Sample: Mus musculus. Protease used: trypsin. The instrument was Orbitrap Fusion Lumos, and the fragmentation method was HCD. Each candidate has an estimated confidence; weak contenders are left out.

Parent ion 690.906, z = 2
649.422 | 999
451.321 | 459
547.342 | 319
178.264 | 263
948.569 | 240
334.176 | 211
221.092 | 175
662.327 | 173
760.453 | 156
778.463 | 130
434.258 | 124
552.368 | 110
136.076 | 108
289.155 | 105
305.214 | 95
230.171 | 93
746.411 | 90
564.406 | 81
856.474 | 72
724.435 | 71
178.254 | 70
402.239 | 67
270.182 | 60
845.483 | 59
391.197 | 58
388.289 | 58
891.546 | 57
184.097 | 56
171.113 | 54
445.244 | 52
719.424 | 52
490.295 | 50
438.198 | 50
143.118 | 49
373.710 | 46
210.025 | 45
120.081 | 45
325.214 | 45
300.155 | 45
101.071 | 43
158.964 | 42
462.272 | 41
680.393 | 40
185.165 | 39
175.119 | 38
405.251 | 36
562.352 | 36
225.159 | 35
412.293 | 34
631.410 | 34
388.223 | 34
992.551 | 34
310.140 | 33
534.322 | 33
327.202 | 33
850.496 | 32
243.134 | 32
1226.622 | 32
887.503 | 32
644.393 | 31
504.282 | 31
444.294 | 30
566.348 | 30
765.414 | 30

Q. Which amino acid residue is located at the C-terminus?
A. K = lysine.

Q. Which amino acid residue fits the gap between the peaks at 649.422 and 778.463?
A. With a residue mass of 129.043, glutamate (E) matches the gap of 129.041.

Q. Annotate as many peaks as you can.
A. [(649.422, "y3"), (451.321, "y1"), (948.569, "y6"), (334.176, "b3"), (221.092, "b2"), (760.453, "y4-H2O"), (778.463, "y4"), (552.368, "y2"), (136.076, "imm. Y"), (305.214, "tag ion"), (270.182, "GLV internal"), (891.546, "y5"), (171.113, "GL internal"), (143.118, "GL-CO internal"), (300.155, "GLE internal"), (631.410, "y3-H2O"), (327.202, "GLVG internal"), (243.134, "LE internal")]

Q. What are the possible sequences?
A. YGLVGLEPTK[TMTpro], probability 99%

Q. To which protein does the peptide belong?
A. SPRY domain-containing protein 4 (Spryd4, Q91WK1), residues 54 to 63.

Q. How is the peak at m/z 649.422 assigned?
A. m/z 649.422, ion y3, the last 3 residues (PTK), charge 1+.

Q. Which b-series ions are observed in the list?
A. b2 and b3.

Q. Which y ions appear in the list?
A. y1, y2, y3, y4, y5 and y6.